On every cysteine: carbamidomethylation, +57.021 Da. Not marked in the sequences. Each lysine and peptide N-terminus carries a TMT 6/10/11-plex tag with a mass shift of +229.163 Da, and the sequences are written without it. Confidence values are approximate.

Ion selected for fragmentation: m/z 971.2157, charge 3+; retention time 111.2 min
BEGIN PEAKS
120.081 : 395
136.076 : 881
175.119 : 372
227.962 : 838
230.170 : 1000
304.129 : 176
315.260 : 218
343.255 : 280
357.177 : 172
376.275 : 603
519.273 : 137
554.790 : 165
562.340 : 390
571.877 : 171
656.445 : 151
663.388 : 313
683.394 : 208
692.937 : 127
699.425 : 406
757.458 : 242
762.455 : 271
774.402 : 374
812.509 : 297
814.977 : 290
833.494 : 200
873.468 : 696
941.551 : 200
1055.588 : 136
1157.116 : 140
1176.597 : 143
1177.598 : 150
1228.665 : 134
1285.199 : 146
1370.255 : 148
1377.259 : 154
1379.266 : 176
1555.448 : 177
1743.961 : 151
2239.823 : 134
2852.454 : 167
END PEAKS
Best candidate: ILNELENIDDELEKEGIVIVR
Assignment confidence: 99%
Mods: only the fixed ones; Theoretical neutral mass: 2910.6319 Da; Bond coverage: 14 of 20; Protein match: Hulk, isoform F (hlk, E1JGY6); Location: 626-646; Protein's organism: Drosophila melanogaster; Measured neutral mass: 2910.625 Da; Order not shown by the fragments: N3-E4, L12-E13, K14-E15, I17-V20
Annotated peaks:
* 175.119 = y1
* 656.445 = y6
* 571.877 = y8^2
* 692.937 = y10^2
* 757.458 = y11^2
* 814.977 = y12^2
* 1743.961 = y13
* 1228.665 = y19^2
* 1285.199 = y20^2
* 343.255 = b1
* 699.425 = b4
* 812.509 = b5
* 941.551 = b6
* 1055.588 = b7
* 1157.116 = b16^2
* 315.260 = a1
* 357.177 = LNE internal
* 230.170 = whole tag

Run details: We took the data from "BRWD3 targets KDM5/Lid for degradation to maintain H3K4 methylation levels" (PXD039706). The sample analysed here came from Drosophila melanogaster. Recorded for this sample: material: embryos; time: 18-24 h after egg laying; extract: anti-HA immunoprecipitation; mixed conditions: BRWD3-HA IP and Oregon-R control IP, 3 replicates each. Proteolysis was carried out with trypsin. Instrument: Orbitrap Fusion (fragmentation by HCD).